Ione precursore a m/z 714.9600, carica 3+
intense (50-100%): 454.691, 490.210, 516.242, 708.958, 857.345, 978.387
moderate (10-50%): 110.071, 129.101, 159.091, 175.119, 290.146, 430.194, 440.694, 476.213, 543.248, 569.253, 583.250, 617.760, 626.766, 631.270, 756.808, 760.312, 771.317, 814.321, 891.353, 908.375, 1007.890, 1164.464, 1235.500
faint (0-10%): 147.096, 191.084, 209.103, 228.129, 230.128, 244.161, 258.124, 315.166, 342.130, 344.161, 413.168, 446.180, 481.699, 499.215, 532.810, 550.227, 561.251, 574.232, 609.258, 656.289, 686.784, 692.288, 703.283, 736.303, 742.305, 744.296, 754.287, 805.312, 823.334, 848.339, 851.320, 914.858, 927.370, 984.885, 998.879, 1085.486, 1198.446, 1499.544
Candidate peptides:
1. KGEDPEDHAWSMEDPEDR - secure
Formula: C88H127N25O36S | Calculated mass: 2141.8596 Da | Precursor mass error: -0.7 ppm | Intensity explained: 86% | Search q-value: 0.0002 | Peptide ends: one end was not made by the enzyme | Stretches of unproven order: G2-E3, P5-E6, P15-E16
Peak labels:
- 175.119: y1
- 290.146: y2
- 516.242: y4
- 631.270: y5
- 760.312: y6
- 891.353: y7
- 446.180: y7 2+
- 978.387: y8
- 1164.464: y9
- 1235.500: y10
- 686.784: y11 2+
- 744.296: y12 2+
- 857.345: y14 2+
- 914.858: y15 2+
- 1007.890: y17 2+
- 315.166: b3
- 430.194: b4
- 656.289: b6
- 771.317: b7
- 908.375: b8
- 454.691: b8 2+
- 490.210: b9 2+
- 583.250: b10 2+
- 626.766: b11 2+
- 692.288: b12 2+
- 756.808: b13 2+
- 814.321: b14 2+
- 927.370: b16 2+
- 984.885: b17 2+
- 499.215: y4-NH3
- 742.305: y6-H2O
- 848.339: y14-H2O 2+
- 998.879: y17-H2O 2+
- 413.168: b4-NH3
- 754.287: b7-NH3
- 481.699: b9-NH3 2+
- 617.760: b11-H2O 2+
- 805.312: b14-H2O 2+
- 708.958: precursor-H2O 3+
- 209.103: internal-HA
- 230.128: internal-AW-CO
- 258.124: internal-AW
- 342.130: internal-EDP
- 550.227: internal-PEDHA
- 736.303: internal-PEDHAW
- 110.071: imm. H
- 159.091: imm. W

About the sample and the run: This sample is of Heligmosomoides polygyrus bakeri origin. Conditions of this sample: material: excretory-secretory products; time: L4 stage (6 days post infection). The digestion used trypsin. Measurements were performed with LTQ Orbitrap Elite as the instrument.